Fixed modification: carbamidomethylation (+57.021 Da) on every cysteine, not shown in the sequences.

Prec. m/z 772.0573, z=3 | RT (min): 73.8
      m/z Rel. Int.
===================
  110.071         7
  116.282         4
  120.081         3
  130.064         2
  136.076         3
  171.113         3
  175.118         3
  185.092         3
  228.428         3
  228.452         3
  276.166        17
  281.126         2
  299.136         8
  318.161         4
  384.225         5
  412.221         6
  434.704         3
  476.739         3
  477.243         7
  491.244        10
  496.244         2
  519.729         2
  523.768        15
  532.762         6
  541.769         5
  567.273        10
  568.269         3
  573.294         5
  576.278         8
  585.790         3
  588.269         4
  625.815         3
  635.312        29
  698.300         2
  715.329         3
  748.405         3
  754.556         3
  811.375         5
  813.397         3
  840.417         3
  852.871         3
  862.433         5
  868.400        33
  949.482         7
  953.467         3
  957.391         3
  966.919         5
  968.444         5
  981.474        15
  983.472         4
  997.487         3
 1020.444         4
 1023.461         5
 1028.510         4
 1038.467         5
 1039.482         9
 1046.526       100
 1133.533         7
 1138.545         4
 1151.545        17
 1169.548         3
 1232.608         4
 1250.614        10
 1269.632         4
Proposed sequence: VVHCSDLGLTSVPSNIPFDTR [0.99]
Precursor mass error: +3.3 ppm | Matched intensity: 74% | Backbone bonds with an ion: 13 of 20 | Protein: Asporin (Aspn, A0A1W2Q6A1) | Neutral mass: 2313.150 Da
Labelled peaks: 175.118 is y1, 276.166 is y2, 635.312 is y5, 318.161 is y5++, 748.405 is y6, 862.433 is y7, 949.482 is y8, 1046.526 is y9, 523.768 is y9++, 573.294 is y10++, 1232.608 is y11, 698.300 is b6, 811.375 is b7, 868.400 is b8, 434.704 is b8++, 981.474 is b9, 491.244 is b9++, 541.769 is b10++, 1169.548 is b11, 840.417 is b16++, 1028.510 is y9-H2O, 532.762 is b10-H2O++, 1151.545 is b11-H2O, 576.278 is b11-H2O++, 1250.614 is b12-H2O, 625.815 is b12-H2O++, 953.467 is b18-H2O++, 171.113 is int. LG, 185.092 is int. PS, 281.126 is int. PSN-H2O, 299.136 is int. PSN, 412.221 is int. PSNI, 110.071 is imm(H), 120.081 is imm(F)

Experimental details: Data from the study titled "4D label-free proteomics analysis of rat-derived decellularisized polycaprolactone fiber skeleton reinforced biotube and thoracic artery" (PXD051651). Source organism: Rattus norvegicus. The peptides come from proteins digested with trypsin. The fragmentation method was HCD, and the measurements were made on Orbitrap Fusion.